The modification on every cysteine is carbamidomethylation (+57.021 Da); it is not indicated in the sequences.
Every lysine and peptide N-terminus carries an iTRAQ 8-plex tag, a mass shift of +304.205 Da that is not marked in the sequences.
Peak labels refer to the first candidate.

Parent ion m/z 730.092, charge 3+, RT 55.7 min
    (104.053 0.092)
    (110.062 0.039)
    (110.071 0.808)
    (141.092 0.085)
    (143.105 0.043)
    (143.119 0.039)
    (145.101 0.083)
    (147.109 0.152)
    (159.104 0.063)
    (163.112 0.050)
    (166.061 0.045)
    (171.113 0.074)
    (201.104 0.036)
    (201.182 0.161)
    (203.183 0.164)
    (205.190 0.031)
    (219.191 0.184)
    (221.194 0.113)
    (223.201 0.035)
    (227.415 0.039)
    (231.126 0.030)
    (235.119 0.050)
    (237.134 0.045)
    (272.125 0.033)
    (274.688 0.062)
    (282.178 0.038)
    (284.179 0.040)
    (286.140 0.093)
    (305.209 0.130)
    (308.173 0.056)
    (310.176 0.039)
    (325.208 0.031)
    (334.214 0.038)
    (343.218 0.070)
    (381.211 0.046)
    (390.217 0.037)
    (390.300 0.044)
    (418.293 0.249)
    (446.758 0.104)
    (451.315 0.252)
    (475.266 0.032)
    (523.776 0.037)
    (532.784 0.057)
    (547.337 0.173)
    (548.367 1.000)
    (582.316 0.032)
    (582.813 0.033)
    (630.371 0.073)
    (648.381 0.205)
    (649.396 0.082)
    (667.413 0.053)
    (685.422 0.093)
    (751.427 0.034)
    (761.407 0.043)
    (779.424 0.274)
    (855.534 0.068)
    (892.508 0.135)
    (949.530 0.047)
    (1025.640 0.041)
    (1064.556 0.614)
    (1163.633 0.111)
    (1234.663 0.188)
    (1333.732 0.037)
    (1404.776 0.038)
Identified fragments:
451.315,y1 +K
548.367,y2 +P
274.688,y2++
685.422,y3 +H
343.218,y3++
855.534,y5 +AV
1025.640,y7 +AV
418.293,b1 +I
547.337,b2 +E
648.381,b3 +T
779.424,b4 +M
892.508,b5 +L
949.530,b6 +G
1064.556,b7 +D
1163.633,b8 +V
1234.663,b9 +A
1333.732,b10 +V
1404.776,b11 +A
667.413,y3-H2O
630.371,b3-H2O
761.407,b4-H2O
390.300,a1
751.427,a4
171.113,internal LG
235.119,internal HP
237.134,internal VH
272.125,internal GDV
286.140,internal LGD
308.173,internal AVH
104.053,imm M
110.071,imm H
305.209,intact tag
Likeliest peptide: IETMLGDVAVAVHPK 99%
Matched intensity: 72% | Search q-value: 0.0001 | Neutral mass: 2187.254 Da | Residues whose order the peaks leave open: none

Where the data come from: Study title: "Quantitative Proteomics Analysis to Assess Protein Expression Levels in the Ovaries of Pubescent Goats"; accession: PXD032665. organism=Capra hircus. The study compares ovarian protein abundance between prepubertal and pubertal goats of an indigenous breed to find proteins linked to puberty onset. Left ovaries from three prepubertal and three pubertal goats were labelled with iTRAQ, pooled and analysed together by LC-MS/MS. Sample conditions: strain: Anhui white goat; material: ovary; itraq mix: prepubertal and pubertal ovaries. The digestion used trypsin. The instrument used was Q Exactive HF.